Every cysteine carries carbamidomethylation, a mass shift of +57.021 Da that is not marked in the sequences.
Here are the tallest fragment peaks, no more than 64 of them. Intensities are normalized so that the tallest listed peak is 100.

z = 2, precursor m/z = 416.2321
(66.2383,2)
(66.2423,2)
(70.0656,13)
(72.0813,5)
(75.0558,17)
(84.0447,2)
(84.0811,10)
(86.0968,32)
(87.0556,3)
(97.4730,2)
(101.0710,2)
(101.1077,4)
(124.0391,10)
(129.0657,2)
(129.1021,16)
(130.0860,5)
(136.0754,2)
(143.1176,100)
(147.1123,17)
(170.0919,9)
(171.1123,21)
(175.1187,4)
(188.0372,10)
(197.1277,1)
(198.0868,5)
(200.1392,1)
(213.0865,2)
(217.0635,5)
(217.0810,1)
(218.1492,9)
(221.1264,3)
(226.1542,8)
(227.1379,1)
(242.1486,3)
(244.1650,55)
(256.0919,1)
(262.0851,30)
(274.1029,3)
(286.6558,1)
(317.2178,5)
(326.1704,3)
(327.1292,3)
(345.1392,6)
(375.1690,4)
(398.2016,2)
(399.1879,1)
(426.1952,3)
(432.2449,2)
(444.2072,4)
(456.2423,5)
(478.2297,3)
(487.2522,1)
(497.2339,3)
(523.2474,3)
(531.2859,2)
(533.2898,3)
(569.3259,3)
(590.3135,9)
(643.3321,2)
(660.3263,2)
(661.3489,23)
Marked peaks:
- Imm-V, 72.0813
- Imm-K-NH3, 84.0811
- Imm-L/I, 86.0968
- internal-AG-CO, 101.0710
- Imm-K, 101.1077
- internal-AG, 129.0657
- y1-H2O, 129.1021
- y1-NH3, 130.0860
- a2, 143.1176
- y1, 147.1123
- b2, 171.1123
- y2-H2O, 200.1392
- internal-TD, 217.0810
- y2, 218.1492
- b3, 242.1486
- internal-GTD-H2O, 256.0919
- internal-GTD, 274.1029
- y6-H2O++, 286.6558
- y3, 317.2178
- internal-AGTD, 345.1392
- y4, 432.2449
- b6-H2O, 497.2339
- y5, 533.2898
- y6, 590.3135
- y7-H2O, 643.3321
- y7, 661.3489
Call: GIAGTDVAK
Est. probability: 99%
PTMs: none
Theoretical neutral mass: 830.4498 Da
Error: -0.2 ppm
Bonds covered: 7 of 8
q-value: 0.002
Observed mass: 830.450 Da
Cleavage: one end was not made by the enzyme
Order not fixed by the main ion series: G1-I2

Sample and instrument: Species sampled: Mus musculus. Peptides were generated by digestion with trypsin. Instrument = Q Exactive Plus; fragmentation = HCD.